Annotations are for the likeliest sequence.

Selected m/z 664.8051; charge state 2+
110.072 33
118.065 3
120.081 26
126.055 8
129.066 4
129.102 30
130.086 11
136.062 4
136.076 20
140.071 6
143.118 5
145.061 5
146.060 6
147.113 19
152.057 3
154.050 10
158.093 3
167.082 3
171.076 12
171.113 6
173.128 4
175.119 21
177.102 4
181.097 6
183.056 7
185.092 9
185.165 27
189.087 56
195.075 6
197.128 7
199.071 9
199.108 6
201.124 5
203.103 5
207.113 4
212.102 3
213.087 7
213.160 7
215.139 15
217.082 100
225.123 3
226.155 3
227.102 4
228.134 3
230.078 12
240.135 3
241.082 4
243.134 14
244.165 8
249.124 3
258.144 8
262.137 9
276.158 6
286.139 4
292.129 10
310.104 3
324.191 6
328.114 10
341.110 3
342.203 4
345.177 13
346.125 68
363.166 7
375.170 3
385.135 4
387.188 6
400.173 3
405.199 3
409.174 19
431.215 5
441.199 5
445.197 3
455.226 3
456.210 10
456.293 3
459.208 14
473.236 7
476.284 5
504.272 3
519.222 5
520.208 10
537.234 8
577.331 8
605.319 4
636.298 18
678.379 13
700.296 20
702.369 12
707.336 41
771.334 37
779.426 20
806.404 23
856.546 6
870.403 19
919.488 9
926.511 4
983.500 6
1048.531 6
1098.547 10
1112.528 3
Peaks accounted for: 147.113 [y1 +K], 262.137 [y2 +D], 409.174 [y3 +M(+15.99)], 537.234 [y4 +Q], 700.296 [y5 +Y], 771.334 [y6 +A], 870.403 [y7 +V], 1112.528 [y9 +EL], 217.082 [b2 +SE], 346.125 [b3 +E], 459.208 [b4 +L], 129.102 [y1-H2O], 130.086 [y1-NH3], 345.177 [y3-CH4SO], 473.236 [y4-CH4SO], 519.222 [y4-H2O], 520.208 [y4-NH3], 636.298 [y5-CH4SO], 707.336 [y6-CH4SO], 806.404 [y7-CH4SO], 919.488 [y8-CH4SO], 1048.531 [y9-CH4SO], 199.071 [b2-H2O], 328.114 [b3-H2O], 441.199 [b4-H2O], 189.087 [a2], 431.215 [a4], 143.118 [int(VA-CO)], 171.113 [int(VA)], 185.165 [int(LV-CO)], 213.160 [int(LV)], 215.139 [int(EL-CO)], 225.123 [int(EL-H2O)], 243.134 [int(EL)], 292.129 [int(YQ)], 324.191 [int(ELV-H2O)], 342.203 [int(ELV)], 363.166 [int(AYQ)], 136.076 [imm Y]
Best candidate: SEELVAYQM(+15.99)DK (99%)
Mods: oxidation on M9; Monoisotopic mass: 1327.5966 Da; Precursor mass error: -0.7 ppm; Share of listed intensity explained: 63%; Cleavages seen: 9 of 10; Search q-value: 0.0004; Neutral mass: 1327.596 Da

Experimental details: The study covers Spodoptera frugiperda and Trichoplusia ni. The sample: strain: Sf21; material: cells; extract: tryptic peptides, high pH reversed-phase prefractionated; method: MaxQuant Andromeda peak list, HCD FTMS. Enzyme: trypsin. The software merged each recognised isotope cluster into one peak at charge 1.